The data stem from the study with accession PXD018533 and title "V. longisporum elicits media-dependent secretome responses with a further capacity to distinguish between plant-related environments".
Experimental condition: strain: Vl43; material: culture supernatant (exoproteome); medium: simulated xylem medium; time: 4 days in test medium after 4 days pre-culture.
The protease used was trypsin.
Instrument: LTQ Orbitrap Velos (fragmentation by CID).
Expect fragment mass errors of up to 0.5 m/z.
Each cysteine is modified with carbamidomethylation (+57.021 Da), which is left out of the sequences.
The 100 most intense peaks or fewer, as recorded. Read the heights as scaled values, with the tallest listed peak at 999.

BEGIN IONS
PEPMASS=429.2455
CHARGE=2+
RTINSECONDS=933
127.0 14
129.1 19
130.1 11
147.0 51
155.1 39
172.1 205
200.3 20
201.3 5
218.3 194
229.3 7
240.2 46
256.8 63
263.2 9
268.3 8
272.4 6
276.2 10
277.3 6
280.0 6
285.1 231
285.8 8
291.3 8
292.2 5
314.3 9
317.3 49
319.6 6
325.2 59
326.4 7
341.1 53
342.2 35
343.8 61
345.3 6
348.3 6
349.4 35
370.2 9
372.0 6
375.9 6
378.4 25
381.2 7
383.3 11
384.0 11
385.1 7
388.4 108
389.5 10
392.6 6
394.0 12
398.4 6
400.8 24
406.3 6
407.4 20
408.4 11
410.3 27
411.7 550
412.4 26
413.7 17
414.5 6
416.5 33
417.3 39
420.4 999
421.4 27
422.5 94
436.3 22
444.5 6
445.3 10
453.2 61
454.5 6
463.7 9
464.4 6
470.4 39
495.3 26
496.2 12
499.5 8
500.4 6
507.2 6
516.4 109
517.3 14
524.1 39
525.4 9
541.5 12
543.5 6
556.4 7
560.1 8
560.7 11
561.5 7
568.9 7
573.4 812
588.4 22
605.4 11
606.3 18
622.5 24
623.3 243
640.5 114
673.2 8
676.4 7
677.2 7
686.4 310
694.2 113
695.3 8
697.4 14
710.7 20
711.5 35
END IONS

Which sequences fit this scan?
GNLGQAVAK
Probability correct: 99%

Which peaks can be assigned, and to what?
147.0,y1
155.1,b2-NH3
172.1,b2
218.3,y2
285.1,b3
317.3,y3
325.2,b4-NH3
343.8,y7^2+
388.4,y4
389.5,y4 isotope
400.8,y8^2+
420.4,precursor-H2O^2+
453.2,b5-NH3
470.4,b5
516.4,y5
517.3,y5 isotope
573.4,y6
623.3,b7-NH3
640.5,b7
686.4,y7
694.2,b8-NH3
695.3,b8-NH3 isotope
711.5,b8